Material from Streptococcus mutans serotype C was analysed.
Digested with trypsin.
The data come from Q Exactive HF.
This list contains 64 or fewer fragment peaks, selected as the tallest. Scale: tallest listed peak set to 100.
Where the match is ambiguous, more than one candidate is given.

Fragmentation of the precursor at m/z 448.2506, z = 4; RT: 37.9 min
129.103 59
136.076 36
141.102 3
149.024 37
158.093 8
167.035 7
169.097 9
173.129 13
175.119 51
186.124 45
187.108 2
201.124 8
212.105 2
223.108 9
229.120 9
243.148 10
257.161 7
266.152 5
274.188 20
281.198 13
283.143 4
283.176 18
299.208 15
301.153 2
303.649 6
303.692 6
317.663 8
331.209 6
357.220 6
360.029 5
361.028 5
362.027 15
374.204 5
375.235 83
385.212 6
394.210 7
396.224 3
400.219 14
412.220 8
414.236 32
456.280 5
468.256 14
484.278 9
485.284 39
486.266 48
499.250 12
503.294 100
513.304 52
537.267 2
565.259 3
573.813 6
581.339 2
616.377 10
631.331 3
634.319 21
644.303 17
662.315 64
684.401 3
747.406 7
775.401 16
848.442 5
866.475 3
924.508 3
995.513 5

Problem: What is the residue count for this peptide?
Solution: It has 16 residues.

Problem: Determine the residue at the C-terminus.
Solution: R (arginine).

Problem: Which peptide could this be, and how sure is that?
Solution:
1. GKIDVPGKESYIQTVR 99%

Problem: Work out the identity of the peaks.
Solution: y1 at 175.119, y2 at 274.188, y3 at 375.235, y4 at 503.294, y5 at 616.377, y7 at 866.475, y8 at 995.513, b2 at 186.124, b3 at 299.208, b4 at 414.236, b5 at 513.304, b9 at 924.508, y1-NH3 at 158.093, y2-NH3 at 257.161, y4-H2O at 485.284, y4-NH3 at 486.266, y4-H2O^2 at 243.148, b2-NH3 at 169.097, b3-H2O at 281.198, b3-H2O^2 at 141.102, b4-H2O at 396.224, internal-TV-CO at 173.129, internal-TV at 201.124, internal-ID at 229.120, internal-PGK at 283.176, internal-PGKE at 412.220, internal-KIDV at 456.280, internal-PGKES at 499.250, internal-PGKESY at 662.315, imm Y at 136.076